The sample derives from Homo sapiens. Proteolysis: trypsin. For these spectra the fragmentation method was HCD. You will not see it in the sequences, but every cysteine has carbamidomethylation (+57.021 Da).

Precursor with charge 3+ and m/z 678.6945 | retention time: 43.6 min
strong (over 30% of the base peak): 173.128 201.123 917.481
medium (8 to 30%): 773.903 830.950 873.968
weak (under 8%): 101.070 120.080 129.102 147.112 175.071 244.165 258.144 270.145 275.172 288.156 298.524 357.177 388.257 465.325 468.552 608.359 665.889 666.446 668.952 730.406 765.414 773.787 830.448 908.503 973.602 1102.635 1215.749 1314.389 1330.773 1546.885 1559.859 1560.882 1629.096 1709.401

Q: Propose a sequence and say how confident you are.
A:
* TVSSLSEDLESTRQIIQK 99%

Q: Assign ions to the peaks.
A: [(101.070, "imm Q"), (129.102, "y1-18"), (147.112, "y1"), (173.128, "a2"), (175.071, "internal-SS"), (201.123, "b2"), (258.144, "y2-17"), (270.145, "b3-18"), (275.172, "y2"), (288.156, "b3"), (357.177, "b4-18"), (388.257, "y3"), (608.359, "y10(2+)"), (773.903, "y13(2+)"), (830.448, "y14(2+)"), (830.950, "y14(2+) M+1"), (873.968, "y15(2+)"), (917.481, "y16(2+)"), (1102.635, "y9")]

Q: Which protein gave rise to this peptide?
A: Multimerin-1 (MMRN1, Q13201), residues 412 to 429.